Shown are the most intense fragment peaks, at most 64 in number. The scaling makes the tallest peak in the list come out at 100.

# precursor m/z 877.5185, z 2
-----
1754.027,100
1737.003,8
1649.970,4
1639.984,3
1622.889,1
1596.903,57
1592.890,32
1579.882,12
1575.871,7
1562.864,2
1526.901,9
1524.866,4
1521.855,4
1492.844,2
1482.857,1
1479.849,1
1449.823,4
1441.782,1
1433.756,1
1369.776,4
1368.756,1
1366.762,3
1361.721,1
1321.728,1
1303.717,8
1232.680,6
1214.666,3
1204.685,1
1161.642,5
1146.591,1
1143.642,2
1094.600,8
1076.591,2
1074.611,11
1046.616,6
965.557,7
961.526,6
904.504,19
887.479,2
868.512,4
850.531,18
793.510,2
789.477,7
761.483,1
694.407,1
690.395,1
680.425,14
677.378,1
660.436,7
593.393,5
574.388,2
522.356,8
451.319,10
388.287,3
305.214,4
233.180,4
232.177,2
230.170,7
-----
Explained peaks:
451.32  y1
522.36  y2
593.39  y3
680.43  y4
793.51  y5
850.53  y6
965.56  y7
1094.60  y8
1526.90  y9
1639.98  y10
660.44  b3
789.48  b4
904.50  b5
961.53  b6
1074.61  b7
1161.64  b8
1232.68  b9
1303.72  b10
1076.59  y8-H2O
887.48  b5-NH3
1143.64  b8-H2O
1214.67  b9-H2O
761.48  a4
1046.62  a7
1204.69  a9
868.51  p-H2O^2+
1754.03  p
677.38  internal K(+304.21)ED
305.21  cleaved tag
Proposed sequence: NLK(+304.21)EDGISAAK(+304.21)
Reliability: very strong
Not ruled out: n/a
Modifications: a TMTpro tag on K3 and a TMTpro tag on K11; Calculated monoisotopic mass: 1753.0231 Da; Error: -0.4 ppm; Bond coverage: 10 of 10; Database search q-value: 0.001; From protein: Guanine nucleotide-binding protein G(o) subunit alpha (Gnao1, P59215); Precursor neutral mass: 1753.022 Da; Order not shown by the fragments: none

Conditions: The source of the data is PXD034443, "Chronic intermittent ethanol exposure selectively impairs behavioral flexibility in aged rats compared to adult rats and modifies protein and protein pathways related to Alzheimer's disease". The sample is from Rattus norvegicus. Conditions of this sample: material: hippocampus; time: aged (70 weeks old at start); tmt mix: ethanol gavage and water gavage rats; fraction: 22. The peptides result from digestion with trypsin. Measured on Q Exactive HF.